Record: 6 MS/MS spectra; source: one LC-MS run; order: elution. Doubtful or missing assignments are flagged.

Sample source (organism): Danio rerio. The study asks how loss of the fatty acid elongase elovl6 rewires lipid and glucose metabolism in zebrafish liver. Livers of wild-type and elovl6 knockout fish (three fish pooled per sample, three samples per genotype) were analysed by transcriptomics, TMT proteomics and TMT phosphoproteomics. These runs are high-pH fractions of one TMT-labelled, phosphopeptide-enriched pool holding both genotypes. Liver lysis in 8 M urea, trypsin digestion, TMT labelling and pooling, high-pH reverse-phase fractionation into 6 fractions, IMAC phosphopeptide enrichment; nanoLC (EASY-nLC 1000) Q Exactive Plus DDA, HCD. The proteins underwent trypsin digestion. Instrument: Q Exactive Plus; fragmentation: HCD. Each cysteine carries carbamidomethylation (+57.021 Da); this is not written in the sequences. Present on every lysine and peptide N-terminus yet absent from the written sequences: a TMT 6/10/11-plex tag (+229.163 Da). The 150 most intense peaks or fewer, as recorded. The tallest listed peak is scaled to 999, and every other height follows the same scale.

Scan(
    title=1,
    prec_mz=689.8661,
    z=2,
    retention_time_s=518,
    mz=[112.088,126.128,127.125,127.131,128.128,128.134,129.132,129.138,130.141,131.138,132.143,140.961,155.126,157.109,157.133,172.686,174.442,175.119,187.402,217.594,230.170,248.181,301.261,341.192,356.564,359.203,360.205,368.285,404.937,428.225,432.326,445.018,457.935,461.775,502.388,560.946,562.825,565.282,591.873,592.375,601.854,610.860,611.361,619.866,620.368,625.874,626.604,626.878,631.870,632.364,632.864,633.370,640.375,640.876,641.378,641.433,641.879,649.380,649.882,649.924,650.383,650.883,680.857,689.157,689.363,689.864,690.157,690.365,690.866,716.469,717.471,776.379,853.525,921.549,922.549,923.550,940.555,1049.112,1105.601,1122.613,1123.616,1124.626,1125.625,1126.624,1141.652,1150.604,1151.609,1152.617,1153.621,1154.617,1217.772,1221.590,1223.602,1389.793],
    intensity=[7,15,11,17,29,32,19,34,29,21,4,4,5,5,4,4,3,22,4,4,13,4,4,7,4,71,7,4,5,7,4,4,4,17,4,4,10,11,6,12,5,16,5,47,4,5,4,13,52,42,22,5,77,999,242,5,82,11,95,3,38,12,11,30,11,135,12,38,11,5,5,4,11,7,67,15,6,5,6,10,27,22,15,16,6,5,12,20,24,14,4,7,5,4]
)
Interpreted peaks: y1 +R (175.12), y3 +PS (359.20), b2 +EK (716.47), b3 +H (853.53), y1-H2O (157.11), y3-H2O (341.19), y4-H3PO4 (428.23), y5-H3PO4 (565.28), b4-H3PO4 (922.55), b4-H3PO4²⁺ (461.78), p-H3PO4²⁺ (640.88), p-H2O²⁺ (680.86), p²⁺ (689.86), Imm-R-NH3 (112.09), intact tag (230.17), reporter (126.13), reporter (127.13), reporter (127.13), reporter (128.13), reporter (128.13), reporter (129.13), reporter (129.14), reporter (130.14), reporter (131.14), reporter M+1 (132.14), y3 M+1 (360.21), p-H3PO4²⁺ M+1 (641.38), p-H3PO4²⁺ M+2 (641.88), p²⁺ M+1 (690.37), p²⁺ M+2 (690.87), b4-H3PO4 M+1 (923.55)
Best candidate: EKHS[Phospho]PSR - 0.55

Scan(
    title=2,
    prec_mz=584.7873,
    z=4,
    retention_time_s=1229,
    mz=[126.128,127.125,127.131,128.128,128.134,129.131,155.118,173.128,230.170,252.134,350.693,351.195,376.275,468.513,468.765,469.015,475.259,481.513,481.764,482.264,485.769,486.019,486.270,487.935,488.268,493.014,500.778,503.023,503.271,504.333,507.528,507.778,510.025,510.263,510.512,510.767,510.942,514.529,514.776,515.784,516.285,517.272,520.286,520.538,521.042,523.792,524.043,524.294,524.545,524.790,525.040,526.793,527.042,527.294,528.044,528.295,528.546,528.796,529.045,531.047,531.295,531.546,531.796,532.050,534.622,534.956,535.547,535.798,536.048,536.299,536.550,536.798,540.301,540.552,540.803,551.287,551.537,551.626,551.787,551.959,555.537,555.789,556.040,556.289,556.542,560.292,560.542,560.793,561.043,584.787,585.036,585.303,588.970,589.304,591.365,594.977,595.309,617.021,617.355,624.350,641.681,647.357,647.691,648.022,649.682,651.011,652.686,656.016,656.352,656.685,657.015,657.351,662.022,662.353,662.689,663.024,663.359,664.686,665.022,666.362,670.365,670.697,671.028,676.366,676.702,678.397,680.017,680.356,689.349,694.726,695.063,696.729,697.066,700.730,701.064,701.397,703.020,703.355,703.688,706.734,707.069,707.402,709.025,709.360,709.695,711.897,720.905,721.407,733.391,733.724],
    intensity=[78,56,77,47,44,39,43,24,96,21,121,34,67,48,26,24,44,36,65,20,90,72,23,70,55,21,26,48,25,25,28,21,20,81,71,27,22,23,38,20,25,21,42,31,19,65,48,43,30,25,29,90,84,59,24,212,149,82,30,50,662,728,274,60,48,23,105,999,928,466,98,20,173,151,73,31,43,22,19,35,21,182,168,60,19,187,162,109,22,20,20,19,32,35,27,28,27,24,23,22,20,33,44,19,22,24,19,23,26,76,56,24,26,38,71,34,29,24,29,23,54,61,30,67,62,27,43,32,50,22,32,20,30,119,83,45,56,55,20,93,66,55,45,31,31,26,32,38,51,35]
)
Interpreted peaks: no assignments
Best candidate: no reliable match

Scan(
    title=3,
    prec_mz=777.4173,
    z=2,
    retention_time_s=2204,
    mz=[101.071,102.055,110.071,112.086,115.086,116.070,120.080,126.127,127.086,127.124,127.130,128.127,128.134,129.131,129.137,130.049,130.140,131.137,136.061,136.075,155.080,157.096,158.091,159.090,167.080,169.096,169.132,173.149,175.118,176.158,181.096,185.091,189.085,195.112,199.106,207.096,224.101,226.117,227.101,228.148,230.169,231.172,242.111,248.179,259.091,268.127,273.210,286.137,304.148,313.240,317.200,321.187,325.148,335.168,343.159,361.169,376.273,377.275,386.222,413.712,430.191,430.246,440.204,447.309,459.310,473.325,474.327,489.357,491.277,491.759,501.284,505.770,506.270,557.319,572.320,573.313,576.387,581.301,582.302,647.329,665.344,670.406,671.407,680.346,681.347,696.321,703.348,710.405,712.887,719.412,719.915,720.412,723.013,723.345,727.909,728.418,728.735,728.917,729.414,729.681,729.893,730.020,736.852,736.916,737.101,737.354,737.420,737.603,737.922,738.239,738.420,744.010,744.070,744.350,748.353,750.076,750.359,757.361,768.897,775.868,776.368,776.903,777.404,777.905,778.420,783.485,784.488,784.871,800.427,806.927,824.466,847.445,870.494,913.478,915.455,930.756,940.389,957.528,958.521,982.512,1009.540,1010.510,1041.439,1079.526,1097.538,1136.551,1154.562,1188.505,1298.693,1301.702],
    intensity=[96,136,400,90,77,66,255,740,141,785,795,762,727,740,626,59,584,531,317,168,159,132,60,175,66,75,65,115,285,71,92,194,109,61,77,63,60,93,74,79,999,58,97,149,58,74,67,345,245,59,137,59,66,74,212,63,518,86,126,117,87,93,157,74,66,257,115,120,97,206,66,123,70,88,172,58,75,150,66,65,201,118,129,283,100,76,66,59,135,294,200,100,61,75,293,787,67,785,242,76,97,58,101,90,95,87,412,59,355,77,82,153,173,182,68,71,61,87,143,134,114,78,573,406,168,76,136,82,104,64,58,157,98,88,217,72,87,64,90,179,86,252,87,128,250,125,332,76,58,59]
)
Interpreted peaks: no assignments
Best candidate: no confident match

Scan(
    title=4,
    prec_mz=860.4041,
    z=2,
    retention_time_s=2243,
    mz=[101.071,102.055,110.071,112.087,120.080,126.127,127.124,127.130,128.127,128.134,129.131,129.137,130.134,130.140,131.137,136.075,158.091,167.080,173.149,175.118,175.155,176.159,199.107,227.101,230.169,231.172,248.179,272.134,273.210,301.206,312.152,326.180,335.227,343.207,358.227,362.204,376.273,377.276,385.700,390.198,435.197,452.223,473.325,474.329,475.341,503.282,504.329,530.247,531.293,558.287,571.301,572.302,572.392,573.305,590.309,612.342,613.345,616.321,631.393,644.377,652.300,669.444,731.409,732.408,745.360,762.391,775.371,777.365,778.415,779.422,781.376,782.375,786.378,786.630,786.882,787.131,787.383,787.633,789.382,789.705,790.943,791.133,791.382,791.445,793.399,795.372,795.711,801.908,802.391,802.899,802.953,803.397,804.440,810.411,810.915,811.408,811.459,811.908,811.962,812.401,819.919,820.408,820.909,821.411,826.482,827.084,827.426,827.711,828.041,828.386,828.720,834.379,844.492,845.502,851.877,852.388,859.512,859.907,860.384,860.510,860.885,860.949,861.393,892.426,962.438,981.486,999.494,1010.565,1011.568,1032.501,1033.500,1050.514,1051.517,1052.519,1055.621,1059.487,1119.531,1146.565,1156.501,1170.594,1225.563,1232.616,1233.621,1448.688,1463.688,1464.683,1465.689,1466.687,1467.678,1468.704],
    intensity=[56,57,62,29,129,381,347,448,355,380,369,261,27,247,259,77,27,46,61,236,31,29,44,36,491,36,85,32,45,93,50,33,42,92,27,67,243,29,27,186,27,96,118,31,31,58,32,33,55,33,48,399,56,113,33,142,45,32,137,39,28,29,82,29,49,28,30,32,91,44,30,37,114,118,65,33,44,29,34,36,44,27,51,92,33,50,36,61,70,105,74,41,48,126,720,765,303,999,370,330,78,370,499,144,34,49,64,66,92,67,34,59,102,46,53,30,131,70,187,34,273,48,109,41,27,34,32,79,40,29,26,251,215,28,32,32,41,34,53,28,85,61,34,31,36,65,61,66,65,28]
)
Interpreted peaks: y1 +R (175.12), y3 +YN (452.22), y5 +AE (652.30), y9 (1050.51), b1 +C (390.20), b2 +L (503.28), y1-NH3 (158.09), y2-NH3 (272.13), y3-NH3 (435.20), y9-H2O (1032.50), y10-H3PO4 (1119.53), y11-H3PO4 (1232.62), b3-H3PO4 (572.30), b9-H3PO4 (1170.59), a1 (362.20), p-NH3²⁺ (851.88), Imm-E (102.06), Imm-R-NH3 (112.09), Imm-Y (136.08), intact tag (230.17), reporter (126.13), reporter (127.12), reporter (127.13), reporter (128.13), reporter (128.13), reporter (129.13), reporter (129.14), reporter (130.13), reporter (130.14), reporter (131.14), intact tag M+1 (231.17), b3-H3PO4 M+1 (573.31), y9-H2O M+1 (1033.50), y9 M+1 (1051.52), y9 M+2 (1052.52), y11-H3PO4 M+1 (1233.62)
Best candidate: CLS[Phospho]PSTLAEYNR - 0.75

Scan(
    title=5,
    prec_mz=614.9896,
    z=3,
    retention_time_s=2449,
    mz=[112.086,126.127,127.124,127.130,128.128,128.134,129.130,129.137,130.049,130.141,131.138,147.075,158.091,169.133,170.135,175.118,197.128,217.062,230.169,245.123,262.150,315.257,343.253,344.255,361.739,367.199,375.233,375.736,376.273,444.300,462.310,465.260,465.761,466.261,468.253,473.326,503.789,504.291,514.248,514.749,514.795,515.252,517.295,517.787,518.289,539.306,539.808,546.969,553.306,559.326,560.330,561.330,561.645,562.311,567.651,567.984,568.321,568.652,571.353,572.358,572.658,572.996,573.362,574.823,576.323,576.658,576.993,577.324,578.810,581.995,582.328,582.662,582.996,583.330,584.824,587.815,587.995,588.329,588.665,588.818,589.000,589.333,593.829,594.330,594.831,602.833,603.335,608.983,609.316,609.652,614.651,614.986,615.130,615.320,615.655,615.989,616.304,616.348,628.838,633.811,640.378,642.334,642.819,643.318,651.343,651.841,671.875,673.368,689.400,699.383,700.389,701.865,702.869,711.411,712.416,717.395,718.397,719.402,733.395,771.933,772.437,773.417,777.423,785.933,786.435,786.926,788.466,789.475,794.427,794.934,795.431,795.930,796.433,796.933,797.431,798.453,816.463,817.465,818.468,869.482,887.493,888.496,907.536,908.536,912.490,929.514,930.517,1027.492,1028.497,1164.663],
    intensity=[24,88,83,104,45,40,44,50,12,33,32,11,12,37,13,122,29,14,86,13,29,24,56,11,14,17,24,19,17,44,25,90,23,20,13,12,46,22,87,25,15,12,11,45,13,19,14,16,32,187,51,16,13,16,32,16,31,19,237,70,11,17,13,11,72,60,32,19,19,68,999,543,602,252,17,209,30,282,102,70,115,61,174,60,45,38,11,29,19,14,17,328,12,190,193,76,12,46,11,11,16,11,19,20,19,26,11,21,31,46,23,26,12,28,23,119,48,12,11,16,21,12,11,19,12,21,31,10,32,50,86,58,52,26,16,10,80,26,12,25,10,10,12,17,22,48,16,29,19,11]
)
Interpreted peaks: no assignments
Best candidate: no reliable match

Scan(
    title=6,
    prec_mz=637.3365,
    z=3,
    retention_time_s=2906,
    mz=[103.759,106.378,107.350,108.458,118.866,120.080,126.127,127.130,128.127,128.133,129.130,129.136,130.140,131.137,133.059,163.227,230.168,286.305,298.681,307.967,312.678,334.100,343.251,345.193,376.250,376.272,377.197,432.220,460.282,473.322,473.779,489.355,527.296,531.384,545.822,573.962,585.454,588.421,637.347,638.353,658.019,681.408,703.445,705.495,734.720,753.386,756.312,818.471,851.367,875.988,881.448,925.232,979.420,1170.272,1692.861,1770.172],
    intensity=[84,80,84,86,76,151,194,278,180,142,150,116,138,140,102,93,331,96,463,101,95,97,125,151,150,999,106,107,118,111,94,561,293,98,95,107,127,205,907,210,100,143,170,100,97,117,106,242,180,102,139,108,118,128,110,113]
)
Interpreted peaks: y1 +K (376.27), y2 +L (489.36), y3 +V (588.42), y4 +D (703.45), y5 +D (818.47), b1 +D (345.19), b5 (851.37), b6 +Q (979.42), b3-H3PO4 (527.30), b5-H3PO4 (753.39), b6-H3PO4 (881.45), intact tag (230.17), reporter (126.13), reporter (127.13), reporter (128.13), reporter (128.13), reporter (129.13), reporter (129.14), reporter (130.14), reporter (131.14)
Best candidate: DLS[Phospho]PEQLDDVLK - 0.99